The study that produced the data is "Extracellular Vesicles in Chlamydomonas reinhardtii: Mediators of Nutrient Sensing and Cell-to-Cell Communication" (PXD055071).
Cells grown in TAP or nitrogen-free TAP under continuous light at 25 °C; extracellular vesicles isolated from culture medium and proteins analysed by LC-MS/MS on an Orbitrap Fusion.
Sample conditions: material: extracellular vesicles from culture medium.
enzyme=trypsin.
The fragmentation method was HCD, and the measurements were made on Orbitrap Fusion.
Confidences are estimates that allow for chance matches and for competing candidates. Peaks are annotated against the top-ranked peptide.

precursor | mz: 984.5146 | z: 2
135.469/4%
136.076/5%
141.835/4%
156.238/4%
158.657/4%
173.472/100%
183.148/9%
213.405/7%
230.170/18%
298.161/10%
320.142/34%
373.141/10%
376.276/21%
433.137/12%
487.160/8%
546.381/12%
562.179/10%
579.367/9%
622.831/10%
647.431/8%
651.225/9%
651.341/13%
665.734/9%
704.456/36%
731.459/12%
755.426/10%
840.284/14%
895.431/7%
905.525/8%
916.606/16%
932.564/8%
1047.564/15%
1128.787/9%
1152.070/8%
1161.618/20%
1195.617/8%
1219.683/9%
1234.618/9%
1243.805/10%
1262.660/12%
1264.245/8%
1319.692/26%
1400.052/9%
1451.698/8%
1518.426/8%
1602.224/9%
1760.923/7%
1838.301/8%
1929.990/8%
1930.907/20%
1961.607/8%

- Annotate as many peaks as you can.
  {"136.076": "Y immonium", "230.170": "intact tag", "376.276": "y1", "433.137": "b3", "546.381": "y3", "562.179": "b4", "647.431": "y4", "704.456": "y5", "840.284": "b6", "916.606": "y7", "1243.805": "y10"}

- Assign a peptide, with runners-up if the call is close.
  1) [+42.0106]-M[+15.9949]NEEYDVIVLGTGLK[+229.1629] | 0.99

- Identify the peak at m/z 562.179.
  It is b4 at m/z 562.179: the first 4 residues (MNEE), charge 1+.

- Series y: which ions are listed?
  y1, y3, y4, y5, y7 and y10.

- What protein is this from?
  Guanosine nucleotide diphosphate dissociation inhibitor (CHLRE_09g388467v5, A8J146), residues 1 to 15.